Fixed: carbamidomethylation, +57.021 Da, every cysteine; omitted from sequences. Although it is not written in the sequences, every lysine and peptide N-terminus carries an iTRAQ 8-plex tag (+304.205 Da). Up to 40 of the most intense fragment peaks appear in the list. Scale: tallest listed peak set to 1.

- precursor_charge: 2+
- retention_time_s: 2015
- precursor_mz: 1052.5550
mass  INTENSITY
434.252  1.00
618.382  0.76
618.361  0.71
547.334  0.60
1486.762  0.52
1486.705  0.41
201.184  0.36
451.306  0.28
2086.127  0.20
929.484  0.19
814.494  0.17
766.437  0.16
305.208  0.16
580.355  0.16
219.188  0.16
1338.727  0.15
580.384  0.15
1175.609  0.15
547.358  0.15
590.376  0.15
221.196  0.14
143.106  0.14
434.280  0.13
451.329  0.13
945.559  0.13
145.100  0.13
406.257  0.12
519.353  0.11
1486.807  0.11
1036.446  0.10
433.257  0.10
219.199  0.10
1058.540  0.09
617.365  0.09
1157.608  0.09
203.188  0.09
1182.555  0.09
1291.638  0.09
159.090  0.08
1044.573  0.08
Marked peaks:
imm. W: 159.090
intact tag: 305.208
a1: 406.257
b1: 434.252
y1-NH3: 434.280
y1: 451.329
a2: 519.353
b2: 547.334
y2: 580.355
a3: 590.376
b3: 618.382
y3: 766.437
b5: 814.494
y4: 929.484
b6: 945.559
y5: 1058.540
b8-H2O: 1157.608
b8: 1175.609
b9: 1338.727
y9: 1486.762
Best match: EIAPVMTEYWEK
Conf.: near certain, 99%
Monoisotopic mass: 2103.1172 Da; Matched intensity: 58%; Order not shown by the fragments: P4-V5

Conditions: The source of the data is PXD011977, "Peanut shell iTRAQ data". The sample under study is from Arachis hypogaea. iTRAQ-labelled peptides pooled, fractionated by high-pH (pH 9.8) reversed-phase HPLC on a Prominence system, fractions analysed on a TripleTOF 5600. The sample: run type: fraction series; material: shell; extract: high-pH reversed-phase peptide fraction; itraq channels: mixed treatment conditions. Proteins were subjected to digestion with trypsin. Acquisition was done on TripleTOF 5600.